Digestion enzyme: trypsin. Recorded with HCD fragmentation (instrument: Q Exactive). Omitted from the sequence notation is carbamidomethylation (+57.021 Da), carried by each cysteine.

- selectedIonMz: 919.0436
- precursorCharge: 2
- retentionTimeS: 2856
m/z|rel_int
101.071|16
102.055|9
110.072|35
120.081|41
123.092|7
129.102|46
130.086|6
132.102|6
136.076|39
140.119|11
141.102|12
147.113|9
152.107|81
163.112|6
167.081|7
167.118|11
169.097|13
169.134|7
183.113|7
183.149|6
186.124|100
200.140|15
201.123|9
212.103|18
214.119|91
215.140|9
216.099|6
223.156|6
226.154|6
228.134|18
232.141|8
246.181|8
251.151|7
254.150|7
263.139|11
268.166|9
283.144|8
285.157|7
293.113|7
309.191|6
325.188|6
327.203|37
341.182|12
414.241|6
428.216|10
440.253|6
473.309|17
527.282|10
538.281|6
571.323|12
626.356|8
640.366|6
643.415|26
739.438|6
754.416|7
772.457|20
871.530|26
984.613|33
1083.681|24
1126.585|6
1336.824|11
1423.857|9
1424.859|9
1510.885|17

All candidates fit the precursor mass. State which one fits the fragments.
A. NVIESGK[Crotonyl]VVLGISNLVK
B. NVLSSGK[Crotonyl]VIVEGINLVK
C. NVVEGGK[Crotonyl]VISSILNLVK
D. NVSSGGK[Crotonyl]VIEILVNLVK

B
Matched b and y ions per candidate: 6 for A, 16 for B, 5 for C and 4 for D.

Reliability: 99%
Identified fragments: 102.055 [E immonium], 129.102 [y1-H2O], 130.086 [y1-NH3], 147.113 [y1], 183.113 [internal-LS-H2O], 186.124 [a2], 200.140 [internal-IN-CO], 201.123 [internal-LS], 214.119 [b2], 226.154 [internal-GK[Crotonyl]-CO], 228.134 [internal-IN], 246.181 [y2], 254.150 [internal-GK[Crotonyl]], 285.157 [internal-GIN], 309.191 [b3-H2O], 327.203 [b3], 341.182 [internal-SGK[Crotonyl]], 414.241 [b4], 428.216 [internal-SSGK[Crotonyl]], 440.253 [internal-SGK[Crotonyl]V], 473.309 [y4], 626.356 [b12^2+], 643.415 [y6], 754.416 [b7], 772.457 [y7], 871.530 [y8], 984.613 [y9], 1083.681 [y10], 1336.824 [y12], 1423.857 [y13], 1424.859 [y13 isotope], 1510.885 [y14]